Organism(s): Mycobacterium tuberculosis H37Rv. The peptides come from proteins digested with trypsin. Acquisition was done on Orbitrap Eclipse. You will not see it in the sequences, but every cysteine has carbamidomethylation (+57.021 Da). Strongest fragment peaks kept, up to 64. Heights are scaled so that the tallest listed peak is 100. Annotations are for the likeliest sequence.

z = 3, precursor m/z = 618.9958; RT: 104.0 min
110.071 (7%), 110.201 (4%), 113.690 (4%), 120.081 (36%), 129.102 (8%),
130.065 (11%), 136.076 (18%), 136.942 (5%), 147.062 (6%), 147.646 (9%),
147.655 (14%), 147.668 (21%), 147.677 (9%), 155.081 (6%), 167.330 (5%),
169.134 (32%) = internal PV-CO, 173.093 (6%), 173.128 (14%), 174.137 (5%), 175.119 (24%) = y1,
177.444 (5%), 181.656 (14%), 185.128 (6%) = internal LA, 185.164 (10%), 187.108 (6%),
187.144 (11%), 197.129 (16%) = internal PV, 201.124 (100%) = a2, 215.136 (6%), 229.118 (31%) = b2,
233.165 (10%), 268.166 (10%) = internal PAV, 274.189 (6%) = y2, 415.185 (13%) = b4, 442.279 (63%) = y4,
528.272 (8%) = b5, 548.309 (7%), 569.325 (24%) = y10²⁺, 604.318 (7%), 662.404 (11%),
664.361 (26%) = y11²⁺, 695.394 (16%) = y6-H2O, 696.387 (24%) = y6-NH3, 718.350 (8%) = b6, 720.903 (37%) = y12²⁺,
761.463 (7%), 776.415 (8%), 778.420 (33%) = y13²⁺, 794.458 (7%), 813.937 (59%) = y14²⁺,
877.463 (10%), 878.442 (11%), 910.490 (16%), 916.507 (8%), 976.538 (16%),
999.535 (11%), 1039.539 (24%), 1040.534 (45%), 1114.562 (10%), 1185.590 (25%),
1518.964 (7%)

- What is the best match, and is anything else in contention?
  DLADIW[Trp->Kynurenin]PVIDRDPAVR
Certainty: 0.90
Alternative assignments: none found

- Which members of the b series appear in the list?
  b2, b4, b5 and b6.